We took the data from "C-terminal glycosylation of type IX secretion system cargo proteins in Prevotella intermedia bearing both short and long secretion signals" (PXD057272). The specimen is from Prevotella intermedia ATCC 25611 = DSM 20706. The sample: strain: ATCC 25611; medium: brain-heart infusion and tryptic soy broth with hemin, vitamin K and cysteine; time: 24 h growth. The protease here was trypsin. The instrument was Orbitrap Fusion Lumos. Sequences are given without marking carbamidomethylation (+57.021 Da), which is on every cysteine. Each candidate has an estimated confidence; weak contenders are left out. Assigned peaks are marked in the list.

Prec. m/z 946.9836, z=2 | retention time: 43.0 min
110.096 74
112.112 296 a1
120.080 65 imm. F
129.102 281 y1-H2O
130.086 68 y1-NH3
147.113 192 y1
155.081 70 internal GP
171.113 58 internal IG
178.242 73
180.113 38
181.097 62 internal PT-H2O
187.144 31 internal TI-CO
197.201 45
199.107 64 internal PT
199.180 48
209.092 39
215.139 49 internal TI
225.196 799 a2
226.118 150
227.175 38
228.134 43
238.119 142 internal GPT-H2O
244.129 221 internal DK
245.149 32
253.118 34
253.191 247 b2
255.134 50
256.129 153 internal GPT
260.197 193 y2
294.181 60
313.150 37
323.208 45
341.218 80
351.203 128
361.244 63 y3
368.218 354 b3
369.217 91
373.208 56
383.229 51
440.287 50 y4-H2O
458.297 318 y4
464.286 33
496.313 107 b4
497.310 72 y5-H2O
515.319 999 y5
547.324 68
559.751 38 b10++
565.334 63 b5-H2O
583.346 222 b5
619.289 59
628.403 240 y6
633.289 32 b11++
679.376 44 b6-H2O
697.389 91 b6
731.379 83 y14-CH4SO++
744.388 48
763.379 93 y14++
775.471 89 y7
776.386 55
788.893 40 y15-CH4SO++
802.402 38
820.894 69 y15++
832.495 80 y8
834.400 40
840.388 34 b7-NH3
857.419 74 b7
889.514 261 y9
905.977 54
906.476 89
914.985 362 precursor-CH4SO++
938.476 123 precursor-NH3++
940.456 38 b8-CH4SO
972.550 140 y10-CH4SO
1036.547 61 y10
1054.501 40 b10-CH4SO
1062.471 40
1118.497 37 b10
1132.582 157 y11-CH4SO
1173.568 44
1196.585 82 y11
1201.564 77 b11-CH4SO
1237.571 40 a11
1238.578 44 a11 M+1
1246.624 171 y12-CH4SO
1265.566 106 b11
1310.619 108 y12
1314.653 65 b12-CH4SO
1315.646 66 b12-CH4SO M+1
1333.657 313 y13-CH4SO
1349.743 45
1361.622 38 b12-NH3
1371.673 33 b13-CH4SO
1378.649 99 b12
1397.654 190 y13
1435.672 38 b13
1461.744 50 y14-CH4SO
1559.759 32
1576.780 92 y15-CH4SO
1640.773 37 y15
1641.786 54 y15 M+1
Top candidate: [Delta:H(2)C(2)]-LLDKSNCM[Oxidation]GGFIGPTIK
Probability correct: 0.80